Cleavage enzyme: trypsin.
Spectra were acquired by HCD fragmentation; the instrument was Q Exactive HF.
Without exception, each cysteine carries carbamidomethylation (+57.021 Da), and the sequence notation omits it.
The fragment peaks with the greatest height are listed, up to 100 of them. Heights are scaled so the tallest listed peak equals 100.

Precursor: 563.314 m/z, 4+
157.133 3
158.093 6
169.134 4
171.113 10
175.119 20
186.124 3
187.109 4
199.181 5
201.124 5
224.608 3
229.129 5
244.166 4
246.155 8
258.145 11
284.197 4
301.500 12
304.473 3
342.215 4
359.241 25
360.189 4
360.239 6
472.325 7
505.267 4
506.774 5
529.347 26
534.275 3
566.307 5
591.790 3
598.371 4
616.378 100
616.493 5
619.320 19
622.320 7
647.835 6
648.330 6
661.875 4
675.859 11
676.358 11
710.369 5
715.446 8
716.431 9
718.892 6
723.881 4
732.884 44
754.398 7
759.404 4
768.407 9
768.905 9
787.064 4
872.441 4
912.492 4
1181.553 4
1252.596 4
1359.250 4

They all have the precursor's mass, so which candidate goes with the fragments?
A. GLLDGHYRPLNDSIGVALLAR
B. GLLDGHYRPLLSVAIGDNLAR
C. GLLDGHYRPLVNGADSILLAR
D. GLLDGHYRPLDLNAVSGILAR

GLLDGHYRPLDLNAVSGILAR, option D.

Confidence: very strong
Peak labels: 616.378 y6 | 732.884 b13++ | 529.347 y5 | 359.241 y3 | 175.119 y1 | 619.320 b11++ | 676.358 b12++ 13C | 675.859 b12++ | 258.145 AVS internal | 171.113 b2 | 768.905 b14++ 13C | 768.407 b14++ | 246.155 y2 | 715.446 y7 | 472.325 y4 | 158.093 y1-NH3 | 229.129 y2-NH3 | 723.881 b13-H2O++ | 187.109 VS internal | 284.197 b3 | 759.404 b14-H2O++ | 505.267 b9++ | 598.371 y6-H2O | 342.215 y3-NH3